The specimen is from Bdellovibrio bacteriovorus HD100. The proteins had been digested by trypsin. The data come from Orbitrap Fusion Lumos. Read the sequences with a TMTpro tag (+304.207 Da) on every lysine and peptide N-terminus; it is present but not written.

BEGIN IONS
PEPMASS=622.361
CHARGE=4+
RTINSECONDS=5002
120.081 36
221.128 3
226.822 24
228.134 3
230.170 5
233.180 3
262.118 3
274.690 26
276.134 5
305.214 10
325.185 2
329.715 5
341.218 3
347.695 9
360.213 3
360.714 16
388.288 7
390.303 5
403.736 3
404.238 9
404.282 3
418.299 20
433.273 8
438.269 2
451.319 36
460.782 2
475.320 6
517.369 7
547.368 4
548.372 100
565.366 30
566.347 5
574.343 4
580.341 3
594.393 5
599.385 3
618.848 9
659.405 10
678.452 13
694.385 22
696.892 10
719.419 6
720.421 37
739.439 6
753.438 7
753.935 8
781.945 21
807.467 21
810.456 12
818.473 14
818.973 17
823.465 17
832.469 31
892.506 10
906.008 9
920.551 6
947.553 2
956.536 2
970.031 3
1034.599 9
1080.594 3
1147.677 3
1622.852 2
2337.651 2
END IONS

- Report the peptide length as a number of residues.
  Number of residues: 17.

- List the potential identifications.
  LFISEADRVGIGTFQPK, probability 99%

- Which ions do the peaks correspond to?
  120.081: imm. F
228.134: internal-GIG
274.690: y_2^2
276.134: internal-FQ
305.214: whole tag
390.303: a_1
403.736: y_4-NH3^2
418.299: b_1
451.319: y_1
548.372: y_2
565.366: b_2
618.848: b_8^2
659.405: y_3-NH3
678.452: b_3
696.892: b_10^2
753.438: b_11^2
753.935: b_11^2 13C
781.945: b_12^2
823.465: b_13-H2O^2
832.469: b_13^2
906.008: b_14^2
947.553: b_6-H2O
970.031: b_15^2
1080.594: b_7
Likely interfering peptide: QFNLLNLPGDK [z=3] - y_2 566.347, b_2 580.341, b_3 694.385, y_4 720.421, b_4 807.467, b_5 920.551, b_6 1034.599, b_7 1147.677